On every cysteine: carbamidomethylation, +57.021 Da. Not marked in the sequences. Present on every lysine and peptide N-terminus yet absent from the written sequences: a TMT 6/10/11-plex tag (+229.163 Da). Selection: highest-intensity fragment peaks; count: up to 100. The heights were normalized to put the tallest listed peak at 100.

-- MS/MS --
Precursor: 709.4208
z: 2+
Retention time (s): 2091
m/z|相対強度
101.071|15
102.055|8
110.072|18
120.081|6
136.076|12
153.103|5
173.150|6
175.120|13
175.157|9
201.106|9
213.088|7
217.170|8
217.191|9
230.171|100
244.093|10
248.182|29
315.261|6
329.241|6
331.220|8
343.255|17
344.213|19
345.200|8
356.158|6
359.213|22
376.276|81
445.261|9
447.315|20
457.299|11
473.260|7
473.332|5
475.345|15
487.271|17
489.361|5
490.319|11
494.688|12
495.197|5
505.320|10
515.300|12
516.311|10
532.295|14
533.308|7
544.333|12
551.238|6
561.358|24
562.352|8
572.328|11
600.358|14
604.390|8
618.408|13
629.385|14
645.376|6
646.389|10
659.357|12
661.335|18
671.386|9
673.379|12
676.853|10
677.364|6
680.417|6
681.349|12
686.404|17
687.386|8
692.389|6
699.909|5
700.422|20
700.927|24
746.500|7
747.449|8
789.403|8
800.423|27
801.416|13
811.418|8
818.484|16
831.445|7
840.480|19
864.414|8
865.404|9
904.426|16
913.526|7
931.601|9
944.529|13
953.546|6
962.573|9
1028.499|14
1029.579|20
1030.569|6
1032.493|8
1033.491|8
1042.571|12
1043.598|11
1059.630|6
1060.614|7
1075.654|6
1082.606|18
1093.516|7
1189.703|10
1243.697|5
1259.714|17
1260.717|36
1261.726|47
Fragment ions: immonium Q 101.071 | immonium E 102.055 | cleaved tag 230.171 | a1 331.220 | b1 359.213 | y1 376.276 | b2 487.271 | y2 505.320 | b3 600.358 | y3 618.408 | b4 671.386 | precursor-H2O^2 700.422 | precursor-H2O^2+i 700.927 | y4 747.449 | y5 818.484 | b6 913.526 | b7 1042.571 | y7 1059.630
Putative peptide: EQLAELEK
Est. probability: 0.99
Modified residues: only the fixed ones
Mass error: +2.9 ppm
Backbone bonds with an ion: 7 of 7
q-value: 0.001
Protein match: Rap guanine nucleotide exchange factor 4 (Rapgef4, Q9Z1C7)
Protein positions: 46-53
Organism: Rattus norvegicus
Order not fixed by the main ion series: none

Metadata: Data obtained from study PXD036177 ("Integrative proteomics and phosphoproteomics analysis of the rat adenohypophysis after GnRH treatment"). This sample is of Rattus norvegicus origin. enzyme=trypsin. The measurements used Q Exactive HF as the mass spectrometer and HCD for fragmentation.